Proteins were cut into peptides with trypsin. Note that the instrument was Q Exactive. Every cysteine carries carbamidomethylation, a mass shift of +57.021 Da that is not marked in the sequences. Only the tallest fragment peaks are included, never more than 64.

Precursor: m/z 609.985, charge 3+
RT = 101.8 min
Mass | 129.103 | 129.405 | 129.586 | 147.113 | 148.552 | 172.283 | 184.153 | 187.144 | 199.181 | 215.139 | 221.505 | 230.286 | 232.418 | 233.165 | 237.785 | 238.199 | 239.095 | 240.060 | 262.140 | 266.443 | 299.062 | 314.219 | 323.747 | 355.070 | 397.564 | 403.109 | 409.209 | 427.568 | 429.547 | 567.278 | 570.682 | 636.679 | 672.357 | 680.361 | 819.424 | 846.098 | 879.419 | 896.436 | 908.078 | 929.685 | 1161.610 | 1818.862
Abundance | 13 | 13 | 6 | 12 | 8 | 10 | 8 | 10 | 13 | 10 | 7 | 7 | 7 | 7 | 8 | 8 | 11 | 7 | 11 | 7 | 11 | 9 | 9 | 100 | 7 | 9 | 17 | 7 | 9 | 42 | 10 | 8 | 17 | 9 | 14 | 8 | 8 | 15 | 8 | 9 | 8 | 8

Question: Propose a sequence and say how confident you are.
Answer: KVSVEEFIDTLSAFDK (0.99)

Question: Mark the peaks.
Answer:
ion	m/z
y1-H2O	129.103
y1	147.113
y2	262.140
y3	409.209
y5	567.278
b6	672.357
y6	680.361
b7	819.424
y8	896.436

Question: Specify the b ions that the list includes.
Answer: b6 and b7.

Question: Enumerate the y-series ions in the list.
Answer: y1, y2, y3, y5, y6 and y8.

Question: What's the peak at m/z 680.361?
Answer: The signal at m/z 680.361 corresponds to y6, namely the last 6 residues (LSAFDK), charge 1+.